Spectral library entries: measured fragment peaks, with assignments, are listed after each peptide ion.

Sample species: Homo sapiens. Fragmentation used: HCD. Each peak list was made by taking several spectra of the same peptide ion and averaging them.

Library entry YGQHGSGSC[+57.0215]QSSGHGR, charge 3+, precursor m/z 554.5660
101.071 10 imm Q
110.071 20 imm H
116.016 2
129.052 5
133.043 12 imm C(cam)
136.075 24 imm Y
175.118 8 y1+
185.103 4 y3++
195.087 12 int. HG
232.140 11 y2+
257.130 5 y5++
300.646 6 y6++
349.150 2 b3+
355.670 4 y7-H2O++
356.163 6 y7-NH3++
369.199 9 y3+
373.664 3
381.667 3
396.174 9
403.020 9
426.220 30 y4+
430.686 2
453.679 3
458.214 7 a4+
476.191 7
486.209 8 b4+
513.253 58 y5+
542.893 3
543.227 7 b5+
548.894 8 prec-NH3+++
549.227 12 prec-NH3+++ 13C
556.313 33
580.235 3 y12-NH3++
582.274 5 y6-H2O+
588.743 8 y12++
600.284 100 y6+
630.262 4 b6+
657.273 11 y13++
657.775 15 y13++ 13C
687.284 8 b7+
710.331 3 y7-H2O+
711.317 22 y7-NH3+
728.342 29 y7+
750.316 3
756.305 20 b8-H2O+
774.316 23 b8+
791.344 3
888.375 4 y8+
916.335 3 b9-H2O+
917.335 4
934.346 10 b9+
Chance of being right: 99%